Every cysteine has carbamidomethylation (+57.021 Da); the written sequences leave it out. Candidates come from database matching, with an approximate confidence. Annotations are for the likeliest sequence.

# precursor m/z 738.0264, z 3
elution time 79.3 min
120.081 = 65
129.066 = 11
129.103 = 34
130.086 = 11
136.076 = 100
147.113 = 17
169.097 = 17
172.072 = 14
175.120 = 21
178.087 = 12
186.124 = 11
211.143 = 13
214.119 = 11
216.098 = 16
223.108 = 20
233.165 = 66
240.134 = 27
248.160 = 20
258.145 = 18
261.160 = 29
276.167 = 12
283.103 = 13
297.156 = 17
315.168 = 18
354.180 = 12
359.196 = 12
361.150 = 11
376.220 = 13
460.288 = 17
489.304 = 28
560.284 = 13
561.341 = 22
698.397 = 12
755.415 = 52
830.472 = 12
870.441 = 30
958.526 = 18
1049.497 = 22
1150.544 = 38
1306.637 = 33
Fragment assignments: none made
Possible peptides: not identified

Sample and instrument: The enzyme used for digestion was trypsin. Tandem mass spectra were obtained on Q Exactive HF.